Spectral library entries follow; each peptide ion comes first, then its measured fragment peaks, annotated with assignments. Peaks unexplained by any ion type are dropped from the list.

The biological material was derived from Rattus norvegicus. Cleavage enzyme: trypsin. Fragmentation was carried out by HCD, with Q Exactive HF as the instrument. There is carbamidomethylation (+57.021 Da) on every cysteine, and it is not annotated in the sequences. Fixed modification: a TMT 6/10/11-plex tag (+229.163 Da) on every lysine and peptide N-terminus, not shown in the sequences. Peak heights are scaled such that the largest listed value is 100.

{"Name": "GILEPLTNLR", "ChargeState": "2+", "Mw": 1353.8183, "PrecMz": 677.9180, "mass": [112.087, 158.093, 175.120, 230.171, 287.192, 288.204, 372.283, 400.277, 513.359, 642.404, 668.912, 713.431, 842.478, 852.543, 955.560], "ab": [10, 13, 66, 100, 17, 10, 14, 42, 15, 71, 12, 46, 11, 13, 17], "label": ["imm R-NH3", "y_1-NH3", "y_1", "intact tag", "b_1", "y_2", "a_2", "b_2", "b_3", "b_4", "prec-H2O²⁺", "y_6", "y_7", "b_6", "y_8"]}
Posterior probability: 0.99

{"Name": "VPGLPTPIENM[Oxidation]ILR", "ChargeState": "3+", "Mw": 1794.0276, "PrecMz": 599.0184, "mass": [158.092, 175.119, 230.171, 266.150, 301.244, 329.239, 426.292, 483.314, 501.277, 568.406, 596.398, 727.410, 791.410, 937.550, 1001.548], "ab": [8, 68, 26, 9, 15, 100, 7, 17, 8, 13, 42, 10, 10, 15, 9], "label": ["y_1-NH3", "y_1", "intact tag", "y_4-NH3²⁺", "a_1", "b_1", "b_2", "b_3", "y_8²⁺", "a_4", "b_4", "y_6-CH4SO", "y_6", "y_8-CH4SO", "y_8"]}
Posterior probability: 0.99

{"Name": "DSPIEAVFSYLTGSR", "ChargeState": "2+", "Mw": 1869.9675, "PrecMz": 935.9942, "mass": [112.087, 120.081, 136.076, 175.119, 183.150, 211.145, 230.171, 319.174, 345.198, 404.235, 420.220, 432.230, 642.367, 771.414, 783.403, 842.449, 926.996, 930.472, 941.514, 1029.539, 1088.598, 1100.588, 1175.623, 1229.619, 1439.753, 1508.787, 1526.797], "ab": [13, 27, 34, 37, 12, 9, 69, 9, 100, 26, 12, 80, 18, 51, 12, 30, 42, 25, 28, 15, 10, 31, 9, 23, 52, 9, 36], "label": ["imm R-NH3", "imm F", "imm Y", "y_1", "int(PI-CO)", "int(PI)", "intact tag", "y_3", "b_1", "a_2", "y_4", "b_2", "b_4", "b_5", "y_7", "b_6", "prec-H2O²⁺", "y_8", "b_7", "y_9", "b_8", "y_10", "b_9", "y_11", "y_13", "y_14-H2O", "y_14"]}
Posterior probability: 0.99

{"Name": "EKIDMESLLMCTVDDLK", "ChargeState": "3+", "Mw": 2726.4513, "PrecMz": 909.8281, "mass": [201.124, 230.171, 376.276, 472.796, 489.361, 602.837, 604.388, 637.347, 646.353, 693.891, 702.896, 719.416, 759.438, 818.484, 824.958, 903.820, 919.531, 944.585, 946.486, 955.500, 1062.537, 1079.565, 1120.063, 1204.658, 1210.603, 1291.702, 1323.687, 1404.790, 1517.871, 1648.900], "ab": [4, 17, 35, 34, 39, 15, 29, 6, 39, 16, 70, 51, 100, 29, 31, 9, 32, 5, 7, 6, 9, 34, 6, 4, 31, 4, 11, 9, 10, 5], "label": ["int(SL)", "intact tag", "y_1", "b_4²⁺", "y_2", "b_6²⁺", "y_3", "b_7-H2O²⁺", "b_7²⁺", "b_8-H2O²⁺", "b_8²⁺", "y_4", "b_9²⁺", "y_5", "b_10²⁺", "prec-H2O³⁺", "y_6", "b_4", "b_12-H2O²⁺", "b_12²⁺", "b_14²⁺", "y_7", "b_15²⁺", "b_6", "y_8", "b_7", "y_9", "b_8", "b_9", "b_10"]}
Posterior probability: 0.99

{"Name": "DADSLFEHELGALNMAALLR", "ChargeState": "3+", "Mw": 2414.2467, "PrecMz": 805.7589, "mass": [102.056, 110.072, 120.081, 175.119, 230.170, 239.116, 267.109, 371.192, 531.261, 543.369, 572.778, 618.299, 637.300, 674.410, 693.846, 704.893, 722.347, 731.381, 757.868, 788.449, 871.434, 878.451, 901.532, 972.578, 979.502, 1007.489, 1029.590, 1142.673, 1271.715, 1408.781], "ab": [12, 100, 51, 24, 37, 8, 22, 10, 23, 10, 63, 11, 100, 10, 28, 17, 24, 38, 23, 38, 7, 27, 23, 19, 9, 84, 90, 61, 35, 9], "label": ["imm E", "imm H", "imm F", "y_1", "intact tag", "int(EH-CO)", "int(EH)", "int(ELGA)", "b_3", "y_5", "b_8²⁺", "b_4", "b_9²⁺", "y_6", "b_10²⁺", "y_13²⁺", "b_11²⁺", "b_5", "b_12²⁺", "y_7", "b_14²⁺", "b_6", "y_8", "y_9", "a_7", "b_7", "y_10", "y_11", "y_12", "y_13"]}
Posterior probability: 0.99